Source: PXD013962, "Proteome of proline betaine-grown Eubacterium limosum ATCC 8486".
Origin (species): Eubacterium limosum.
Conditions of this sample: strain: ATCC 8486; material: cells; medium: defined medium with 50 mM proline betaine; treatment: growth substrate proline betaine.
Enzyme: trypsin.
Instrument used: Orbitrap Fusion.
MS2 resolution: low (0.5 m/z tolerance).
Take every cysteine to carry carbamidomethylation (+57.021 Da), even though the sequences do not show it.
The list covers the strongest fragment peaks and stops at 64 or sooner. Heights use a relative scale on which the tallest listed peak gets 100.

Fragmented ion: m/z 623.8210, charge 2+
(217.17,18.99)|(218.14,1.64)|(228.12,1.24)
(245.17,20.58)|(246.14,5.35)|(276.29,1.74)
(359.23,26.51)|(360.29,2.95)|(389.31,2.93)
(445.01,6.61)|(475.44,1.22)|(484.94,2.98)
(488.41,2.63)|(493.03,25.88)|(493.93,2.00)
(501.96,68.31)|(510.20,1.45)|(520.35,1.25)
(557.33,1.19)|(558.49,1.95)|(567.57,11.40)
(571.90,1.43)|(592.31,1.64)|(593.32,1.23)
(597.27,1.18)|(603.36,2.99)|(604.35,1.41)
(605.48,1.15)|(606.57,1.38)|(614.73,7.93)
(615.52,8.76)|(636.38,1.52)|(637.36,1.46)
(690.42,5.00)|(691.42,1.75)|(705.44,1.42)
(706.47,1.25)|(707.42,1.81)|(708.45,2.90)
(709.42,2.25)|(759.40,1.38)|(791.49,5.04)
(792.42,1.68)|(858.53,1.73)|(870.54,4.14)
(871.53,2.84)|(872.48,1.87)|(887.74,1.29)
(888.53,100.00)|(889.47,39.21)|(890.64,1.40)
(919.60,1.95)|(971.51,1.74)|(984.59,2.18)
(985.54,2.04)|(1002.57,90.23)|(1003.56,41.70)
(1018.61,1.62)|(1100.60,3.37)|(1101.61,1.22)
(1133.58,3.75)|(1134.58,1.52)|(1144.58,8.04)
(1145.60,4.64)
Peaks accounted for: 389.31 (y3+ +LEK); 488.41 (y4+ +V); 603.36 (y5+ +D); 690.42 (y6+ +S); 791.49 (y7+ +T); 888.53 (y8+ +P); 445.01 (y8++); 1002.57 (y9+ +N); 501.96 (y9++); 1133.58 (y10+ +M); 567.57 (y10++); 245.17 (b2+ +IM); 359.23 (b3+ +N); 1100.60 (b10+); 870.54 (y8-H2O+); 984.59 (y9-H2O+); 493.03 (y9-H2O++); 217.17 (a2+); 360.29 (b3+ iso1); 604.35 (y5+ iso1); 691.42 (y6+ iso1); 792.42 (y7+ iso1); 889.47 (y8+ iso1); 1003.56 (y9+ iso1); 1101.61 (b10+ iso1); 1134.58 (y10+ iso1)
Peptide call: IMNPTSDVLEK
Chance of being right: 0.99
Runners-up: none close
Precursor mass error: -0.0 ppm | Bond coverage: 9 of 10 | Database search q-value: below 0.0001